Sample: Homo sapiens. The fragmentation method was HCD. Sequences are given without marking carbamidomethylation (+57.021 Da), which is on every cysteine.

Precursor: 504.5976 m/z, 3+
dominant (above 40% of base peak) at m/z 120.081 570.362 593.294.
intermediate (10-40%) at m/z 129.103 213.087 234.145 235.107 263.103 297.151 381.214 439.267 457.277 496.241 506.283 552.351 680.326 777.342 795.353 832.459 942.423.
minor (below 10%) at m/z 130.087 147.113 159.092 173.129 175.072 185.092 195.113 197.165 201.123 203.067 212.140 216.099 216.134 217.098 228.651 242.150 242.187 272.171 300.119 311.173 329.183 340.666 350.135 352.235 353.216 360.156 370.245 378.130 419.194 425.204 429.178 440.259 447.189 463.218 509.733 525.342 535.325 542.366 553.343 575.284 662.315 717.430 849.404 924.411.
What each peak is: {"120.08": "imm. F", "129.10": "y1-H2O", "130.09": "y1-NH3", "147.11": "y1", "173.13": "SL-CO internal", "175.07": "DS-CO internal", "185.09": "SP internal", "201.12": "SL internal", "203.07": "DS internal", "213.09": "PD internal", "216.10": "QS internal", "216.13": "y2-H2O", "217.10": "FS-H2O internal", "234.15": "y2", "235.11": "FS internal", "242.15": "LQ internal", "242.19": "b2", "263.10": "FD internal", "297.15": "y5^2", "300.12": "DSP internal", "311.17": "LQS-H2O internal", "329.18": "LQS internal", "340.67": "y6^2", "350.14": "FDS internal", "352.24": "b3-H2O", "353.22": "b3-NH3", "360.16": "PDF internal", "370.25": "b3", "381.21": "y3", "439.27": "b4-H2O", "447.19": "FDSP internal", "457.28": "b4", "463.22": "SLFD internal", "496.24": "y4", "542.37": "a5", "552.35": "b5-H2O", "570.36": "b5", "575.28": "y5-H2O", "593.29": "y5", "662.32": "y6-H2O", "680.33": "y6", "717.43": "b6", "777.34": "y7-H2O", "795.35": "y7", "832.46": "b7", "924.41": "y8-H2O", "942.42": "y8"}
Shortlist:
  KLQSLFDSPDFSK | 99%
Chemical formula: C69H106N16O22
Monoisotopic mass: 1510.7668 Da
Protein match: Pigment epithelium-derived factor (SERPINF1, P36955)
Protein positions: 333-345
Organism: Homo sapiens
Precursor neutral mass: 1510.771 Da
Residues the ladder does not order: K1-L2